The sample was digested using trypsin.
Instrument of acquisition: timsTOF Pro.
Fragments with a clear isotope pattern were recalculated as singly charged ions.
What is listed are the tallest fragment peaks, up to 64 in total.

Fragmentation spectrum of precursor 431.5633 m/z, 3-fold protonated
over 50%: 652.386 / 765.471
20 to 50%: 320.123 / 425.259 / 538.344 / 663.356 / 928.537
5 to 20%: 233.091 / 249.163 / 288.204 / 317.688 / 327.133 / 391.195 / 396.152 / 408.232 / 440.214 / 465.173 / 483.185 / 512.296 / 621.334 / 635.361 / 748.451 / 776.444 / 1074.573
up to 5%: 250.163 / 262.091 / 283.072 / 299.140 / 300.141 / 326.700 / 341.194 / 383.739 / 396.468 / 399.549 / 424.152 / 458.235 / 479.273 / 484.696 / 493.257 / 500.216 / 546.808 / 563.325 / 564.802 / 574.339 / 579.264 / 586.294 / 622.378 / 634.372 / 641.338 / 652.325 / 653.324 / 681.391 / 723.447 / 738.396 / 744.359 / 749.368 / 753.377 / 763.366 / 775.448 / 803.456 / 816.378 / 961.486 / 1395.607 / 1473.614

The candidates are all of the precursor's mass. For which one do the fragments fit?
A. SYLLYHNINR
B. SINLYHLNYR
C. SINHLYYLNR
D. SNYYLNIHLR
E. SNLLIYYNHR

Answer: D, SNYYLNIHLR.

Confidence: 99%
Annotation: 288.20 -> y2; 425.26 -> y3; 538.34 -> y4; 652.39 -> y5; 326.70 -> y5++; 765.47 -> y6; 928.54 -> y7; 408.23 -> y3-NH3; 635.36 -> y5-NH3; 748.45 -> y6-NH3; 1074.57 -> y8-NH3; 299.14 -> internal YY-CO; 327.13 -> internal YY; 391.20 -> internal YLN; 440.21 -> internal YYL